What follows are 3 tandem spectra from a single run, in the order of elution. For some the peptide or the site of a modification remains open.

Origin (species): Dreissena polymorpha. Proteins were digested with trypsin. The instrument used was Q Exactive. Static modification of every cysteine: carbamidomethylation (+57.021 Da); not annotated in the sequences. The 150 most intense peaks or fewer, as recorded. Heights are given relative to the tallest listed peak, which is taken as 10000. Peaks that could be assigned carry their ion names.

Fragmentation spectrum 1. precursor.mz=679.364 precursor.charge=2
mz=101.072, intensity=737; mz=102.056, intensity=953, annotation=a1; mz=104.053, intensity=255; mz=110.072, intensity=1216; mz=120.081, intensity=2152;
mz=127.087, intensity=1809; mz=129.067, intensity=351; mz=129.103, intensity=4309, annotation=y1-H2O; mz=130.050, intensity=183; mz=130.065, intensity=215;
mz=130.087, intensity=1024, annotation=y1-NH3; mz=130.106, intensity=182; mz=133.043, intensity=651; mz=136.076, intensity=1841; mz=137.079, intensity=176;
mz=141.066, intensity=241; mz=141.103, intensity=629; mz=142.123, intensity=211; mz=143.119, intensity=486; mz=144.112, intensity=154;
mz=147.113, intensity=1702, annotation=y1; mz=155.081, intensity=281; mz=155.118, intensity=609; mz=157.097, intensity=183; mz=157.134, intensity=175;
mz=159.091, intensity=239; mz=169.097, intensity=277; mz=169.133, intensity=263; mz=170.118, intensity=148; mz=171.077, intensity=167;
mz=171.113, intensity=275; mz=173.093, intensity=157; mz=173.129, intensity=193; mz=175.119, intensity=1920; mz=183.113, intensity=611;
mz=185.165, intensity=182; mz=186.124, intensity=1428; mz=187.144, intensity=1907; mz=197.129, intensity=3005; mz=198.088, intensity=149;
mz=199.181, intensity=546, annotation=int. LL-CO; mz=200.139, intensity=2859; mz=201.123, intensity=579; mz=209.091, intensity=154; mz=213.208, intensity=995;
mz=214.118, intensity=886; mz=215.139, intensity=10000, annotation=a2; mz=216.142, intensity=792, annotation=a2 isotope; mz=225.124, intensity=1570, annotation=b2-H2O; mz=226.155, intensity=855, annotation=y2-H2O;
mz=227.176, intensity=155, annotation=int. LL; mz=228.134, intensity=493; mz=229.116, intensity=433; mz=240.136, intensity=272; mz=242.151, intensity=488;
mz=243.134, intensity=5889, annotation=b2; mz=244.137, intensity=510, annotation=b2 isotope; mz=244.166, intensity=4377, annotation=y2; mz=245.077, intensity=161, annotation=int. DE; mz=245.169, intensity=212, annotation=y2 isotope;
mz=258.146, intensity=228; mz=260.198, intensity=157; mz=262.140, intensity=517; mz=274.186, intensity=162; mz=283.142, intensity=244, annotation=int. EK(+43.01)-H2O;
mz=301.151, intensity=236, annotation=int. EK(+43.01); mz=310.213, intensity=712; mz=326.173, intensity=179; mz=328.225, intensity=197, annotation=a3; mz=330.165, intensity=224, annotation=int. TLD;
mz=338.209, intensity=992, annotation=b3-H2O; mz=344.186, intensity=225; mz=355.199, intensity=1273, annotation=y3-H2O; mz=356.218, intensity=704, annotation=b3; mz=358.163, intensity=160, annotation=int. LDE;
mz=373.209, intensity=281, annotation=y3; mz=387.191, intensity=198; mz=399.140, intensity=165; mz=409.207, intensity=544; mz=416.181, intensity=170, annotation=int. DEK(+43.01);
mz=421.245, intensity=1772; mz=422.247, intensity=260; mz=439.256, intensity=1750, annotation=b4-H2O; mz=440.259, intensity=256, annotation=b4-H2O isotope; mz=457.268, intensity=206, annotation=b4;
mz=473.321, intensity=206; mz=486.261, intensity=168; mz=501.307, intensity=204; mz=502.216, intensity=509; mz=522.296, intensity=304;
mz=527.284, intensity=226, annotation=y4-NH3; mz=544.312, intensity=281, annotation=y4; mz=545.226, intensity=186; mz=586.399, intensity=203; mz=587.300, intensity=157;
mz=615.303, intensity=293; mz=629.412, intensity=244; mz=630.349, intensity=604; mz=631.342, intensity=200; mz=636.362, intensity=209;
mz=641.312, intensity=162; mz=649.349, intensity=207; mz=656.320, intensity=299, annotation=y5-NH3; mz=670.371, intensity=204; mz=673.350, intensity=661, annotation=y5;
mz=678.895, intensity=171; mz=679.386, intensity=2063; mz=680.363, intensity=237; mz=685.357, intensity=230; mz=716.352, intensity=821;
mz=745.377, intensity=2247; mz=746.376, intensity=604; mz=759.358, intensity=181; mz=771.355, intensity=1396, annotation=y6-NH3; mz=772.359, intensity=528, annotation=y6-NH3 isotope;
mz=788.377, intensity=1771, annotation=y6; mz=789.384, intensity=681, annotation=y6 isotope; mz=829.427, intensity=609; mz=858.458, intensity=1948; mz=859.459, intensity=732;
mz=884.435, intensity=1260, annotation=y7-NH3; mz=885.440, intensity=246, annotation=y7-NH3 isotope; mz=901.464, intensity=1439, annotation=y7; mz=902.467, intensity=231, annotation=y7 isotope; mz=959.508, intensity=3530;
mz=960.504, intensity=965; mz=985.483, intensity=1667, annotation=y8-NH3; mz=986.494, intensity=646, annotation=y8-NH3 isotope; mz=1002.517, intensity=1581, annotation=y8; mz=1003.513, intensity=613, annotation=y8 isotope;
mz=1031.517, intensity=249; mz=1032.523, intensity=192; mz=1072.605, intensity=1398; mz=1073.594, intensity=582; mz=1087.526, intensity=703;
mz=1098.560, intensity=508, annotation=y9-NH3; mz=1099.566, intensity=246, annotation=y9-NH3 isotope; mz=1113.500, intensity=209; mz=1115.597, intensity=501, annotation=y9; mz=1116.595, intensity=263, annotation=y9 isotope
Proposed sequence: ELLTLDEK(+43.01)EPK
Probability: 90%
Modifications: carbamylation on K8 | Bond coverage: 9 of 10 | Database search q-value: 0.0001 | Organism: Dreissena polymorpha | Observed mass: 1356.713 Da | Order not shown by the fragments: E1-L2

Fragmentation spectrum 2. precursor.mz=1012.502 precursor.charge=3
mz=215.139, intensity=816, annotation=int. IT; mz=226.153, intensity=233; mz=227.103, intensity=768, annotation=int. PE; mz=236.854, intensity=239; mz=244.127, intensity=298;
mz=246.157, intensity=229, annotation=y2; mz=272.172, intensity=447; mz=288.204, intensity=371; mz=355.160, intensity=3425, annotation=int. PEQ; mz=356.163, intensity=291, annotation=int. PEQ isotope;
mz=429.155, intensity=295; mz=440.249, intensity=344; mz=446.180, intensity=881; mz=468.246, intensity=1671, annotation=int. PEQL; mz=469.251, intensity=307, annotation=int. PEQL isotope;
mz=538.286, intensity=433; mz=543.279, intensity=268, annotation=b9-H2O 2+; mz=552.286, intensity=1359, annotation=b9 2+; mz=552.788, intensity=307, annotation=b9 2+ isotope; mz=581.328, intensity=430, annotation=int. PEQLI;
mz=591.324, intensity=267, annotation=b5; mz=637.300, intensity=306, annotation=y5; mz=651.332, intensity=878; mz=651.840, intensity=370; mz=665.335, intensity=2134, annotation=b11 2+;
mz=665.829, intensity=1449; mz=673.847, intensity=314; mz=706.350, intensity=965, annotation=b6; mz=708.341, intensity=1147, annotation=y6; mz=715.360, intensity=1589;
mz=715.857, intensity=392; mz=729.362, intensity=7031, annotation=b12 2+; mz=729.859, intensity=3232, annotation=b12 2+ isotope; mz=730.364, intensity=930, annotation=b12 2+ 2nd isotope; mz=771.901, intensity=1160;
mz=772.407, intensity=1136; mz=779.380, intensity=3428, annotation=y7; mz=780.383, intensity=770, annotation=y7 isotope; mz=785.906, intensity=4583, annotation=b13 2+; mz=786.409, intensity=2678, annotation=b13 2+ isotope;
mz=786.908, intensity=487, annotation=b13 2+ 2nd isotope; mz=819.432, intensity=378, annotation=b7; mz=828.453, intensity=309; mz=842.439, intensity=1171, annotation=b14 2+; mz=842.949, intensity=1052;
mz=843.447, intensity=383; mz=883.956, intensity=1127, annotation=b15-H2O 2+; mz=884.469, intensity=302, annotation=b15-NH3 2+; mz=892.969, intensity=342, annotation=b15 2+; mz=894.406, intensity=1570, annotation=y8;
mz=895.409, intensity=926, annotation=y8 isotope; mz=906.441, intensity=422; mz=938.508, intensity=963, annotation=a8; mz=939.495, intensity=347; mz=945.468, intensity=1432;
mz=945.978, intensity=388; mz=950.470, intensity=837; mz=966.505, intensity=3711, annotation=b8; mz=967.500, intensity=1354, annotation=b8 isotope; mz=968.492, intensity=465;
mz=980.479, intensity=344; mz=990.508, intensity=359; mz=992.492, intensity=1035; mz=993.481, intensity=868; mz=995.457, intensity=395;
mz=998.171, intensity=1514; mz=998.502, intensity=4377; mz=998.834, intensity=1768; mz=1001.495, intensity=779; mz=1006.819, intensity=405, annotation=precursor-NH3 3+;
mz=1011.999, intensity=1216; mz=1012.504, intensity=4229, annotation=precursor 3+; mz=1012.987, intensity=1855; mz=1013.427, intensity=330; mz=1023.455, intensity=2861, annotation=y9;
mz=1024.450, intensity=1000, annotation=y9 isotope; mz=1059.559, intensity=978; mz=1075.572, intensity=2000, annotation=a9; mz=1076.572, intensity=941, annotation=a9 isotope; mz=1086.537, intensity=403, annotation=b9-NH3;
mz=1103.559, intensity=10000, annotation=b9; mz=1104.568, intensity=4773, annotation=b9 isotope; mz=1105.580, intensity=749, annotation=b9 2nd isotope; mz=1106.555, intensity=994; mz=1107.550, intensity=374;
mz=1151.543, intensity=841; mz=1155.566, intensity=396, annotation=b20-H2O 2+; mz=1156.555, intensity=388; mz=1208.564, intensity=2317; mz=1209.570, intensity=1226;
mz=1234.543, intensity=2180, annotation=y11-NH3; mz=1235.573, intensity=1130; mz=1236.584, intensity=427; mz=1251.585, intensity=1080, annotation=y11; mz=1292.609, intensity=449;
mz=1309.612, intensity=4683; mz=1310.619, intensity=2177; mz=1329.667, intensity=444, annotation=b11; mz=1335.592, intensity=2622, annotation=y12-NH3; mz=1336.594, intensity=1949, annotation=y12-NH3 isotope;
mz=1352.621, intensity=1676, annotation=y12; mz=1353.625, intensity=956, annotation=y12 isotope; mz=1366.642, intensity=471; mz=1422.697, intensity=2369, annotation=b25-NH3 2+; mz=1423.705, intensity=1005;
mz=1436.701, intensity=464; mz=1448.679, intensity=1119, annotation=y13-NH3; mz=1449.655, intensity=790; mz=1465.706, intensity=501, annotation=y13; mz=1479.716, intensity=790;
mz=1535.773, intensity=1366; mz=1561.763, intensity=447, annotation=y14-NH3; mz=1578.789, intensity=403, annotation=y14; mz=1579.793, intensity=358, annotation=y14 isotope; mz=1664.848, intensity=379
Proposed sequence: TGIYRDLFHPEQLITGK(+43.01)EDAANNYAR
Probability: 70%
Observed mass: 3034.484 Da

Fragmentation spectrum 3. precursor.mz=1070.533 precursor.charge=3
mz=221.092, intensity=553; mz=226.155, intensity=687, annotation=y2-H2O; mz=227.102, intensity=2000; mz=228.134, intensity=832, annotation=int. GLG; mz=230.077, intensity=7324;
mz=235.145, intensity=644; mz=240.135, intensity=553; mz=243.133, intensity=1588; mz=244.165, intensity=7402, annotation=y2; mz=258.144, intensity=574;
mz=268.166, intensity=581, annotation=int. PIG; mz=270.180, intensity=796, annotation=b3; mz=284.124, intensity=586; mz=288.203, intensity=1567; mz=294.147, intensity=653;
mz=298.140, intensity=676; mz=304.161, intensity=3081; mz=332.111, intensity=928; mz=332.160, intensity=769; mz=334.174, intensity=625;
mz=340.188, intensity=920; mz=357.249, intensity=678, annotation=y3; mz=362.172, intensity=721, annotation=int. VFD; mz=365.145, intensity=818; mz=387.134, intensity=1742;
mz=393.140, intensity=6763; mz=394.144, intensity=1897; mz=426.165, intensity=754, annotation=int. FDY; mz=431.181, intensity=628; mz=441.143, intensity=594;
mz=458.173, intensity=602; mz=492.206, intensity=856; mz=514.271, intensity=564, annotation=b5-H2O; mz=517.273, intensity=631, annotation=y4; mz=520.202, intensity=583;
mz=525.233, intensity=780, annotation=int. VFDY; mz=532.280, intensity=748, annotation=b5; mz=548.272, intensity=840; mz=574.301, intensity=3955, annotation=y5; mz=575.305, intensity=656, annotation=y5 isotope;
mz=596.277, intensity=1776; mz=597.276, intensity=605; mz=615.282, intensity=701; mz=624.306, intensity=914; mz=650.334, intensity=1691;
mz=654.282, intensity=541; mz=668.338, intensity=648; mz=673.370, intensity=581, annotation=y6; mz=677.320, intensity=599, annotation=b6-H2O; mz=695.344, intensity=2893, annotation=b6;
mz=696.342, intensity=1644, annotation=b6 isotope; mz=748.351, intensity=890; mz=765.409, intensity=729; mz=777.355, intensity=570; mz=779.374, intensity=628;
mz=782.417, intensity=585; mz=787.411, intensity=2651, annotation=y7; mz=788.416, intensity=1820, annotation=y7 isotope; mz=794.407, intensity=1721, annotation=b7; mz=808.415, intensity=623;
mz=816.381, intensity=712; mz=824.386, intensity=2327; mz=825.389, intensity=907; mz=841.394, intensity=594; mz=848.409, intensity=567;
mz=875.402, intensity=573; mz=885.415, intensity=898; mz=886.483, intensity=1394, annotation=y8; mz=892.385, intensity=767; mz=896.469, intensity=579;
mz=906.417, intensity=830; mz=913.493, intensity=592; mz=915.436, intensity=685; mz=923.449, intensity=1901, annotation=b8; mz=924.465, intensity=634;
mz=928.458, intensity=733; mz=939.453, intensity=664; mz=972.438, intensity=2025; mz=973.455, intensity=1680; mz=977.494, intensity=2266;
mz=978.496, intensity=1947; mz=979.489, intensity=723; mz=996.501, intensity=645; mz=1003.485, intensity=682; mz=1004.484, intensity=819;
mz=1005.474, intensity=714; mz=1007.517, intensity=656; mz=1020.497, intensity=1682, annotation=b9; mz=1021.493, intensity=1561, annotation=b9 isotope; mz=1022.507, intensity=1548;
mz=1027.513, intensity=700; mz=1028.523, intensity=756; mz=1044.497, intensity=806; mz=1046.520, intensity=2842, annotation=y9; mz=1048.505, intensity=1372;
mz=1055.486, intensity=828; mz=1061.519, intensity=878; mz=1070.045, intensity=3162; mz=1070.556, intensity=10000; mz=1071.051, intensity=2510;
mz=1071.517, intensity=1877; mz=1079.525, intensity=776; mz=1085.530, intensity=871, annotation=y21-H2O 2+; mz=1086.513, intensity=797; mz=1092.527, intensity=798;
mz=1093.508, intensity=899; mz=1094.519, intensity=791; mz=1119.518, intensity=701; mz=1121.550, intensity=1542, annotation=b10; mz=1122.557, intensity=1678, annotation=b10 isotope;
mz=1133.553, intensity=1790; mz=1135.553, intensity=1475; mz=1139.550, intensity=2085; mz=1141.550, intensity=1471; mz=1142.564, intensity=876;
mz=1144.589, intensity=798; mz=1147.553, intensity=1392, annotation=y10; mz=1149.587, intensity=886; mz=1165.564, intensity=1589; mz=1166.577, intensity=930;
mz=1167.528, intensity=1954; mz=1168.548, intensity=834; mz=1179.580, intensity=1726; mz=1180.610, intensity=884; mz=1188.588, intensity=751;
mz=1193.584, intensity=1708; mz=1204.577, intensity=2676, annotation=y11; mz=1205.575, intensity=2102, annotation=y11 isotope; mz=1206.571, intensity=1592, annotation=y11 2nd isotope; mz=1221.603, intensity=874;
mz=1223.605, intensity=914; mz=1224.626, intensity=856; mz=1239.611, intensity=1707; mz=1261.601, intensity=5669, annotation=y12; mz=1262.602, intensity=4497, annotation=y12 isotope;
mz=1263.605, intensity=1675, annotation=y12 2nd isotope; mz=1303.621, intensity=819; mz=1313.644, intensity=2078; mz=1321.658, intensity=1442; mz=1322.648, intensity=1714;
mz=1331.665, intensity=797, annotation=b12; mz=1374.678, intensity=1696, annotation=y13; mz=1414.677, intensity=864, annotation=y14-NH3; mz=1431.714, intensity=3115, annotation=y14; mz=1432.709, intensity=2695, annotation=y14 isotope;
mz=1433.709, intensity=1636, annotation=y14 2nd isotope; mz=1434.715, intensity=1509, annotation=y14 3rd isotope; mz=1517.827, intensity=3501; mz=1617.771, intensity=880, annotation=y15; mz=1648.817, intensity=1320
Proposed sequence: VAVFDYVEPTPIGTTWGLGGTCVNVGCIPK selected as M+2
Probability: 99%
Modifications: only the fixed ones | Bond coverage: 22 of 29 | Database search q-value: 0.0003 | Organism: Dreissena polymorpha | Observed mass: 3208.577 Da (M+2 peak) | Order not shown by the fragments: V1-V3, F4-D5, P11-I12, G13-T15, P29-K30